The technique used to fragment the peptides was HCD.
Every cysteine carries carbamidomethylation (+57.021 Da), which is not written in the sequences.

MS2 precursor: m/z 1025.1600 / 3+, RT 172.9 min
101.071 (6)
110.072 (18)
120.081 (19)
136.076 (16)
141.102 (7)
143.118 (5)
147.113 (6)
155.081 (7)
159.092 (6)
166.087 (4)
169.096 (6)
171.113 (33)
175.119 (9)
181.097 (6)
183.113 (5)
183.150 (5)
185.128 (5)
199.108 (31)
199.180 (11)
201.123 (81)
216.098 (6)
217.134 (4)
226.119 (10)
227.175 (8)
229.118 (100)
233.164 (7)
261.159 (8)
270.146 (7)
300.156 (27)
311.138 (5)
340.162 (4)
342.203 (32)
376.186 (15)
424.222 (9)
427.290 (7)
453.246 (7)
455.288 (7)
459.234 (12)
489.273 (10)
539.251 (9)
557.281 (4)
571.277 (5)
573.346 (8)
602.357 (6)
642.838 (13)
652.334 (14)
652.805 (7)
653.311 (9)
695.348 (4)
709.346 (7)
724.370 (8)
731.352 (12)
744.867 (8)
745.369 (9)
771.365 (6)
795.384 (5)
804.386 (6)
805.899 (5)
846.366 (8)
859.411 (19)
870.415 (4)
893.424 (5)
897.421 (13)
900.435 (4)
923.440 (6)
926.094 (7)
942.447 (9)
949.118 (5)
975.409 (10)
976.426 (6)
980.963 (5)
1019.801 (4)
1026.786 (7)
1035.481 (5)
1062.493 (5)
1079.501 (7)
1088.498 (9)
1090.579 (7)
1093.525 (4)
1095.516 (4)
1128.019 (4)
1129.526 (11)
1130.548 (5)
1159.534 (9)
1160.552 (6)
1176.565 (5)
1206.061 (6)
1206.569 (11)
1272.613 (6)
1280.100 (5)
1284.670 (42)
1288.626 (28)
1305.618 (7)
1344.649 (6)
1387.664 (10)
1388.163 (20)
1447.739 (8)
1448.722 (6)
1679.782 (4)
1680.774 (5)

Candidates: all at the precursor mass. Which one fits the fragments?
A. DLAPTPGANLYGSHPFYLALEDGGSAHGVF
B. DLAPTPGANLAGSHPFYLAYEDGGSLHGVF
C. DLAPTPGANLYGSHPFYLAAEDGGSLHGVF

Answer: A
Looking at matched b and y ions, we get 16 for A, 9 for B and 14 for C.

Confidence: 0.99
Ions assigned:
mz,ion
110.072,imm H
120.081,imm F
136.076,imm Y
166.087,y(1)
201.123,a(2)
216.098,internal-GSA
226.119,internal-PGA
229.118,b(2)
270.146,internal-APT
300.156,b(3)
340.162,internal-PGAN
424.222,internal-FYL
453.246,internal-PGANL
459.234,y(4)
571.277,y(12)-18^2+
652.334,b(7)
709.346,y(14)-18^2+
731.352,y(8)
846.366,y(9)
949.118,y(28)^3+
975.409,y(10)
980.963,y(19)^2+
1062.493,y(20)^2+
1088.498,y(11)
1159.534,y(12)
1272.613,y(13)
1280.100,y(25)-17^2+
1288.626,y(25)^2+
1387.664,y(27)^2+
1388.163,y(27)^2+ 13C
1679.782,y(16)
1680.774,y(16) 13C